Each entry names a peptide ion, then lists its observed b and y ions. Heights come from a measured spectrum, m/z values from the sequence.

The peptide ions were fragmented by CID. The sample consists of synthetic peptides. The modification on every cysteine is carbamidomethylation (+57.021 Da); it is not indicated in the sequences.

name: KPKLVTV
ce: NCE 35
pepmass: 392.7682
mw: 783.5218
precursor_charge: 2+
peaks:
  667.450: 350  # b6
  656.434: 999  # y6
  566.402: 500  # b5
  559.381: 120  # y5
  467.334: 60  # b4
  354.250: 50  # b3
  334.229: 809  # b6^2
  328.721: 130  # y6^2
  318.202: 30  # y3
  283.705: 50  # b5^2
  280.194: 100  # y5^2
  226.155: 140  # b2
  219.134: 410  # y2
  118.086: 90  # y1

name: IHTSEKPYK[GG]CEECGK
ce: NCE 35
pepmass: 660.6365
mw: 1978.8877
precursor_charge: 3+
peaks:
  1284.535: 30  # y9
  1024.419: 10  # y7
  933.909: 20  # y14^2
  917.398: 40  # b14^2
  865.380: 999  # y13^2
  814.856: 280  # y12^2
  808.872: 10  # b12^2
  782.281: 30  # y6
  771.340: 30  # y11^2
  744.351: 20  # b11^2
  706.818: 80  # y10^2
  679.830: 10  # b10^2
  642.771: 160  # y9^2
  622.250: 50  # y5
  599.814: 30  # b9^2
  493.208: 40  # y4
  364.165: 50  # y3
  352.198: 40  # b3
  251.150: 320  # b2

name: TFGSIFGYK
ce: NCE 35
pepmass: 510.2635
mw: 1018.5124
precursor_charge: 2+
peaks:
  918.472: 20  # y8
  873.414: 10  # b8
  771.404: 999  # y7
  714.382: 40  # y6
  627.350: 40  # y5
  459.740: 60  # y8^2
  393.177: 10  # b4
  367.198: 30  # y3
  306.145: 20  # b3
  249.123: 250  # b2

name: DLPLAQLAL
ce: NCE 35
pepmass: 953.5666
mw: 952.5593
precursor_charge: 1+
peaks:
  838.540: 10  # y8
  822.472: 999  # b8
  751.435: 579  # b7
  725.456: 390  # y7
  638.351: 100  # b6
  515.319: 20  # y5
  510.292: 40  # b5
  444.282: 30  # y4

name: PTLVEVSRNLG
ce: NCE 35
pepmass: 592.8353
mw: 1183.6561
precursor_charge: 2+
peaks:
  1087.611: 70  # y10
  996.547: 210  # b9
  986.563: 330  # y9
  882.504: 220  # b8
  873.479: 470  # y8
  774.410: 949  # y7
  726.403: 80  # b7
  645.368: 410  # y6
  639.371: 190  # b6
  555.319: 769  # b10^2
  546.299: 749  # y5
  544.309: 30  # y10^2
  540.303: 250  # b5
  498.777: 999  # b9^2
  493.785: 70  # y9^2
  459.267: 180  # y4
  441.756: 90  # b8^2
  411.260: 220  # b4
  312.192: 200  # b3
  303.166: 30  # y3
  199.108: 70  # b2
  189.123: 40  # y2

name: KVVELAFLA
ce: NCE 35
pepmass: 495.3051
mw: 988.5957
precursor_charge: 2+
peaks:
  900.555: 80  # b8
  787.471: 320  # b7
  663.371: 60  # y6
  640.403: 160  # b6
  569.366: 120  # b5
  534.329: 30  # y5
  456.282: 90  # b4
  450.781: 999  # b8^2
  421.245: 90  # y4
  394.239: 50  # b7^2
  350.207: 100  # y3
  327.239: 40  # b3
  203.139: 60  # y2

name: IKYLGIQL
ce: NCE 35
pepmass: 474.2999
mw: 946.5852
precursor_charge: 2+
peaks:
  834.508: 110  # y7
  816.498: 390  # b7
  706.413: 430  # y6
  688.439: 819  # b6
  575.355: 80  # b5
  543.350: 70  # y5
  518.334: 619  # b4
  430.266: 519  # y4
  417.758: 60  # y7^2
  408.753: 999  # b7^2
  405.250: 70  # b3
  373.245: 60  # y3
  344.723: 30  # b6^2
  288.181: 10  # b5^2
  260.160: 450  # y2
  242.186: 519  # b2

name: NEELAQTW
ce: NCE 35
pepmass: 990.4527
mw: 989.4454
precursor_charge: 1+
peaks:
  876.410: 10  # y7
  786.363: 999  # b7
  747.367: 100  # y6
  685.315: 410  # b6
  618.325: 90  # y5
  557.257: 280  # b5
  505.241: 50  # y4
  486.219: 110  # b4
  434.203: 90  # y3
  373.135: 110  # b3
  306.145: 20  # y2

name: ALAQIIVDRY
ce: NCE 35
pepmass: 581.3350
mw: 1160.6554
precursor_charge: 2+
peaks:
  980.589: 270  # b9
  977.541: 100  # y8
  906.504: 70  # y7
  824.488: 50  # b8
  778.446: 220  # y6
  709.461: 140  # b7
  665.362: 490  # y5
  610.392: 160  # b6
  552.278: 290  # y4
  545.816: 40  # y9^2
  497.308: 230  # b5
  490.798: 999  # b9^2
  489.274: 90  # y8^2
  453.209: 260  # y3
  384.224: 110  # b4
  338.182: 70  # y2
  256.166: 30  # b3
  185.128: 30  # b2
  182.081: 90  # y1

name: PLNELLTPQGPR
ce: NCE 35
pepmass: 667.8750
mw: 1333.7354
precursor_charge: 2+
peaks:
  1124.606: 230  # y10
  1063.578: 20  # b10
  1010.563: 100  # y9
  1006.557: 40  # b9
  881.520: 280  # y8
  781.445: 360  # b7
  768.436: 709  # y7
  680.398: 280  # b6
  655.352: 919  # y6
  619.349: 10  # y11^2
  567.314: 310  # b5
  562.807: 10  # y10^2
  554.305: 999  # y5
  457.252: 20  # y4
  454.230: 200  # b4
  329.193: 60  # y3
  325.187: 100  # b3
  272.172: 20  # y2
  211.144: 30  # b2

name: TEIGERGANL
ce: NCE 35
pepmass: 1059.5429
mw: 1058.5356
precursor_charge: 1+
peaks:
  958.495: 30  # y9
  928.448: 190  # b9
  829.453: 999  # y8
  814.405: 30  # b8
  743.368: 30  # b7
  716.369: 90  # y7
  686.347: 160  # b6
  659.347: 20  # y6
  530.305: 190  # y5
  401.203: 10  # b4

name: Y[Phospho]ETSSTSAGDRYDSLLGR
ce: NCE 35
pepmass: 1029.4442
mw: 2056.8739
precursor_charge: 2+
peaks:
  1883.770: 60  # b17
  1826.748: 120  # b16
  1713.664: 10  # b15
  1685.809: 20  # y16
  1600.580: 40  # b14
  1513.548: 999  # b13
  1410.697: 10  # y13
  1398.521: 60  # b12
  1309.650: 30  # y12
  1235.458: 90  # b11
  1222.617: 50  # y11
  1151.580: 110  # y10
  1094.559: 50  # y9
  1079.356: 70  # b10
  979.532: 749  # y8
  964.330: 160  # b9
  942.388: 30  # b17^2
  913.878: 70  # b16^2
  907.308: 60  # b8
  857.336: 170  # b15^2
  843.408: 599  # y16^2
  836.271: 40  # b7
  823.431: 190  # y7
  800.794: 20  # b14^2
  792.884: 180  # y15^2
  749.239: 240  # b6
  705.852: 160  # y13^2
  699.764: 40  # b12^2
  660.367: 130  # y6
  655.328: 200  # y12^2
  618.232: 20  # b11^2
  611.812: 30  # y11^2
  576.294: 50  # y10^2
  561.159: 10  # b4
  547.783: 20  # y9^2
  545.341: 919  # y5
  474.127: 40  # b3
  458.309: 50  # y4
  373.080: 30  # b2
  345.224: 40  # y3

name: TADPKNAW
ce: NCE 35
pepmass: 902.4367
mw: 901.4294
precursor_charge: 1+
peaks:
  730.352: 40  # y6
  698.347: 320  # b7
  627.310: 70  # b6
  615.325: 999  # y5
  518.272: 10  # y4
  513.267: 20  # b5

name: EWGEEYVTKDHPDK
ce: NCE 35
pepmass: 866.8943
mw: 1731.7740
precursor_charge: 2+
peaks:
  1586.676: 23  # b13
  1417.659: 126  # y12
  1374.596: 482  # b11
  1360.638: 23  # y11
  1237.537: 689  # b10
  1231.595: 241  # y10
  1122.510: 57  # b9
  1102.553: 390  # y9
  994.415: 46  # b8
  939.489: 379  # y8
  893.368: 115  # b7
  840.421: 804  # y7
  802.373: 999  # y13^2
  794.299: 597  # b6
  793.842: 919  # b13^2
  739.373: 218  # y6
  736.328: 57  # b12^2
  709.333: 356  # y12^2
  687.802: 57  # b11^2
  680.823: 57  # y11^2
  631.236: 34  # b5
  619.272: 11  # b10^2
  616.301: 115  # y10^2
  611.278: 184  # y5
  551.780: 46  # y9^2
  502.193: 46  # b4
  496.251: 517  # y4
  373.151: 11  # b3
  359.193: 471  # y3
  316.129: 103  # b2
  262.140: 34  # y2